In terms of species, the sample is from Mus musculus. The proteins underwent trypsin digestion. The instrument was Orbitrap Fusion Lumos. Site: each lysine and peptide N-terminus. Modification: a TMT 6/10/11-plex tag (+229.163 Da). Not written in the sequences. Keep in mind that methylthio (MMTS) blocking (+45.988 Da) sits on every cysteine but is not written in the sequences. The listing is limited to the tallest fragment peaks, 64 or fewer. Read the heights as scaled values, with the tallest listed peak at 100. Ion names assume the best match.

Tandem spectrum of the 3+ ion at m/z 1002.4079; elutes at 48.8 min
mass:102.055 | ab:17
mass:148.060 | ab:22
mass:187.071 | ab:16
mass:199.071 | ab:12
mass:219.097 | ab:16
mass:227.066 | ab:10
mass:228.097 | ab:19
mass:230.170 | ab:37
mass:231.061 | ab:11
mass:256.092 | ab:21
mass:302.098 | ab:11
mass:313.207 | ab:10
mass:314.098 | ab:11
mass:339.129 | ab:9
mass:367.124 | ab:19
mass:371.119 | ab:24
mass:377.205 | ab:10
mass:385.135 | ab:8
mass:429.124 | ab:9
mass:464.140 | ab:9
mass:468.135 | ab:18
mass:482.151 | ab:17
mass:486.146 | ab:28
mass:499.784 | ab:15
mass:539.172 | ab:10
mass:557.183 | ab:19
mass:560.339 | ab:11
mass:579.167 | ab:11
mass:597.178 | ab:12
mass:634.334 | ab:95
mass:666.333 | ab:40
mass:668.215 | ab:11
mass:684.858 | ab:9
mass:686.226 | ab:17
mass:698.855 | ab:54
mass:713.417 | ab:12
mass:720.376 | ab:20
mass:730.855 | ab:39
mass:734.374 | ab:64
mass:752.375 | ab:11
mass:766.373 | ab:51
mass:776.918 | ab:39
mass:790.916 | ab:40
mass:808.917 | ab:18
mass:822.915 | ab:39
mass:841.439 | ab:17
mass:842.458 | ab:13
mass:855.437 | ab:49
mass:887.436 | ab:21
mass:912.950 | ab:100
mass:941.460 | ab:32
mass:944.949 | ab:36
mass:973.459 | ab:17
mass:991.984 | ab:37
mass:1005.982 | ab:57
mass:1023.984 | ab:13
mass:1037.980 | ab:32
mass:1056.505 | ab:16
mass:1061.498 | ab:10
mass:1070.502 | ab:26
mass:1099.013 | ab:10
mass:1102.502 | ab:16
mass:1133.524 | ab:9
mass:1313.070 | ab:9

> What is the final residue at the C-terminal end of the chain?
Glutamate, E.

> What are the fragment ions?
  148.06 y1
  219.10 y2
  377.21 b1
  666.33 b10²⁺
  730.86 b11²⁺
  766.37 b12²⁺
  822.92 b13²⁺
  887.44 b14²⁺
  944.95 b15²⁺
  973.46 b16²⁺
  1037.98 b17²⁺
  1102.50 b18²⁺
  713.42 b5-CH4SO
  842.46 b6-CH4SO
  302.10 int. EDG
  102.06 imm E
  230.17 tag ion

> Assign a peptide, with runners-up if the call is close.
M[+15.9949]GPFVERGPDEAIEDGEEGS[+79.9663]EDDAE (99%)

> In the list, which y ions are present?
y1 and y2.

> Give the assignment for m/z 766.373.
Identity of m/z 766.373: b12²⁺ - the first 12 residues (MGPFVERGPDEA), charge 2+.

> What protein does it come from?
EH domain-containing protein 2 (Ehd2, Q8BH64), residues 419 to 443.